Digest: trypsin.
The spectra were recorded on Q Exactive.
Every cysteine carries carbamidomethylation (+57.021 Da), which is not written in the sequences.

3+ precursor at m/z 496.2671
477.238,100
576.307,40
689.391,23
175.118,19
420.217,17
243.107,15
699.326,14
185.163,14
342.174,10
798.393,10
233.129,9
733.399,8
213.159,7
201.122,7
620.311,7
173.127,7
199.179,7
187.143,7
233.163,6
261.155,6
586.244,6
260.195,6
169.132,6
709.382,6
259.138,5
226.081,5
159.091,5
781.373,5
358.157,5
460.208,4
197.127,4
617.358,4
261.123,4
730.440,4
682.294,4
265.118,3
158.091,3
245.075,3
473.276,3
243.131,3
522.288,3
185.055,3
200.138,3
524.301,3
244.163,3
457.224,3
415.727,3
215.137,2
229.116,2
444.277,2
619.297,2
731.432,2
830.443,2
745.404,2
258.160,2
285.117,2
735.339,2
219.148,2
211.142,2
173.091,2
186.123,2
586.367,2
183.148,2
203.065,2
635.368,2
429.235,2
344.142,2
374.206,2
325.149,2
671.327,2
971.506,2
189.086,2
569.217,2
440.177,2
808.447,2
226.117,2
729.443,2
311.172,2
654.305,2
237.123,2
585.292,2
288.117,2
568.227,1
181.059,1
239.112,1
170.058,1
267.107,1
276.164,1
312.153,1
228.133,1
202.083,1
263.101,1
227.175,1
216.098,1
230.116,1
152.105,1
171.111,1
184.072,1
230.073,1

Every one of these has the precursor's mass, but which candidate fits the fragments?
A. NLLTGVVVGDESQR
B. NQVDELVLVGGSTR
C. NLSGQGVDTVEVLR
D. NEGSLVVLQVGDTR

Best fit: B

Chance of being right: 99%
Fragment assignments: [(158.09, "y1-17"), (175.12, "y1"), (184.07, "internal GGS-18"), (185.16, "internal LV-28"), (189.09, "internal ST"), (200.14, "internal QV-28"), (202.08, "internal GGS"), (213.16, "internal LV"), (215.14, "internal EL-28"), (226.08, "b2-17"), (228.13, "internal QV"), (230.12, "y5-18^2"), (243.11, "b2"), (243.13, "internal EL"), (245.08, "internal DE"), (259.14, "y2-17"), (276.16, "y2"), (325.15, "b3-17"), (342.17, "b3"), (344.14, "internal VDE"), (358.16, "internal DEL"), (420.22, "y4"), (440.18, "b4-17"), (457.22, "internal VDEL"), (460.21, "y5-17"), (477.24, "y5"), (568.23, "b5-18"), (569.22, "b5-17"), (576.31, "y6"), (586.24, "b5"), (671.33, "a6"), (682.29, "b6-17"), (689.39, "y7"), (699.33, "b6"), (781.37, "b7-17"), (798.39, "b7")]